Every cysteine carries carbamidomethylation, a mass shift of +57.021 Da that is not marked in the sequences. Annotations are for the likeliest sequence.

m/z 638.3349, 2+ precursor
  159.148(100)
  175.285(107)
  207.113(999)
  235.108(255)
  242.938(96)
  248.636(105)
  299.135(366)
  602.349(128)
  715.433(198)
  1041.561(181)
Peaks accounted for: 602.349 y5 | 715.433 y6 +L | 1041.561 y8 +YY | 235.108 b2 +SF | 207.113 a2
Plausible peptides:
  SFYYLVQDLK 90%
Modifications: none; Elemental formula: C62H90N12O17; Precursor error: +0.4 ppm; Share of listed intensity explained: 69%; Cleavages seen: 3 of 9

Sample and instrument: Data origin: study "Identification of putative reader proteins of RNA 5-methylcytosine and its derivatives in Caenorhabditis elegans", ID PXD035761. Sample species: Caenorhabditis elegans. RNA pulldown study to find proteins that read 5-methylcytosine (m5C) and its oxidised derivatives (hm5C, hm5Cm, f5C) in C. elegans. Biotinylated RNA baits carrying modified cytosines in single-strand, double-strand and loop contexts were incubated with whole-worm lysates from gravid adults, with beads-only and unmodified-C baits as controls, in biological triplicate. Sample conditions: material: whole worm lysate, RNA bait pulldown; time: gravid adult; medium: NGM plates with E. coli HB101. For digestion, trypsin was used. Acquisition instrument: Q Exactive. Multiply charged fragments may be listed at their singly charged m/z, since the data were charge-deconvoluted.